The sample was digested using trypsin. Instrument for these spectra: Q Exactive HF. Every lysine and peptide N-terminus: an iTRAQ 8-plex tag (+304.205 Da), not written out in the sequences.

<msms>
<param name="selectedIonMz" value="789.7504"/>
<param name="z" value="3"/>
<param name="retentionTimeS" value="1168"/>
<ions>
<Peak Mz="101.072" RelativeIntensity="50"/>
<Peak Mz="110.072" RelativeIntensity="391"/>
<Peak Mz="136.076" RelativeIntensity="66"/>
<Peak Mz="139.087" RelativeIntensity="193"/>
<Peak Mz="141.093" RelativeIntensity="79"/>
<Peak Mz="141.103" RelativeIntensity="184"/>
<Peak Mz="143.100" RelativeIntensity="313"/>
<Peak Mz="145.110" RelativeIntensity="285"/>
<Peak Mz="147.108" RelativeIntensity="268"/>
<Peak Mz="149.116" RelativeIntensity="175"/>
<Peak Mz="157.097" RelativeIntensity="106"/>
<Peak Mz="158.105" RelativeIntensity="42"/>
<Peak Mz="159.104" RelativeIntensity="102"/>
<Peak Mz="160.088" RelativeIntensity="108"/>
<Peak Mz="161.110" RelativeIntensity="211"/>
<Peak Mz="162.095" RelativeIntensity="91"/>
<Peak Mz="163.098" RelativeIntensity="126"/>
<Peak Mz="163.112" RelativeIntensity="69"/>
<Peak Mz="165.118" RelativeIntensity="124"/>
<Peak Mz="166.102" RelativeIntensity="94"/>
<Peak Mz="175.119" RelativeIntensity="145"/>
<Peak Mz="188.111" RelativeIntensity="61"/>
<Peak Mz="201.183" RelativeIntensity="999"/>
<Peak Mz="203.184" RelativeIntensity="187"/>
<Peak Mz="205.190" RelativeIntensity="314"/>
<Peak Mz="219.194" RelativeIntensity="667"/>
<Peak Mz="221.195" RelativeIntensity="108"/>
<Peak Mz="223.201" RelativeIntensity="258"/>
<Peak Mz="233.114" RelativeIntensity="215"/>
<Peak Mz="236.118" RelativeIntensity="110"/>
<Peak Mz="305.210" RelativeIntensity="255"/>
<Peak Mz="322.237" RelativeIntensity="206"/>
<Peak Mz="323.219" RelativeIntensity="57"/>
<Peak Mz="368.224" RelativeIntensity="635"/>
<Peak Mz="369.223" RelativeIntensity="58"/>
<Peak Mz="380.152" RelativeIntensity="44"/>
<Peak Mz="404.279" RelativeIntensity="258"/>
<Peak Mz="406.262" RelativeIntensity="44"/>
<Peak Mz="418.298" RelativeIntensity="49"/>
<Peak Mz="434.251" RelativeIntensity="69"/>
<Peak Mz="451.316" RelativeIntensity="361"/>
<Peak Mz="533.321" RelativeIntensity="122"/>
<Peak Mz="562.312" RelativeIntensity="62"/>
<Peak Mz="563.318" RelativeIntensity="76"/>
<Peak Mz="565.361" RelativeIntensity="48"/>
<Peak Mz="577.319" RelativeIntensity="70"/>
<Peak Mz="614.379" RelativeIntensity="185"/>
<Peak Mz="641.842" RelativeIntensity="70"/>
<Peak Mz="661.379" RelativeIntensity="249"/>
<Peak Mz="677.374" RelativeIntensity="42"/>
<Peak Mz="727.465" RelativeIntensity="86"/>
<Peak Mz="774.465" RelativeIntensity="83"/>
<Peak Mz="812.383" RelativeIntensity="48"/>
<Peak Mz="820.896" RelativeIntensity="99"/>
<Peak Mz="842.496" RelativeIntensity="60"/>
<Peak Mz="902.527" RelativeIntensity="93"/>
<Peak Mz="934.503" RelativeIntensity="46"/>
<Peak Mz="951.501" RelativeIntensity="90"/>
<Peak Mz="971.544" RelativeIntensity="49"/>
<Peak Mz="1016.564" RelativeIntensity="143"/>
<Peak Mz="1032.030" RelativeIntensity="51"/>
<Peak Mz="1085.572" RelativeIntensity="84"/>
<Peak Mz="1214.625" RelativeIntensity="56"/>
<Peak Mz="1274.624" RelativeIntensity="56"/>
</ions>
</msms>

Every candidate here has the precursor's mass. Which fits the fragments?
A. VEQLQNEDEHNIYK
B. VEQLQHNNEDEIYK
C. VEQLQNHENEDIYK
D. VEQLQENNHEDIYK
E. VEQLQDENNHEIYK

VEQLQNHENEDIYK, labeled C. Matched b and y ion counts: 10 for A, 12 for B, 16 for C, 11 for D and 9 for E.

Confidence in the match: very high, 99%
Annotation: y1 +K at 451.316; y2 +Y at 614.379; y3 +I at 727.465; y4 +D at 842.496; y5 +E at 971.544; y6 +N at 1085.572; y7 +E at 1214.625; b1 +V at 404.279; b2 +E at 533.321; b3 +Q at 661.379; b4 +L at 774.465; b5 +Q at 902.527; b6 +N at 1016.564; b7++ +H at 577.319; b8++ +E at 641.842; b11++ +NED at 820.896; b11-NH3++ at 812.383; Q immonium at 101.072; H immonium at 110.072; Y immonium at 136.076; intact tag at 305.210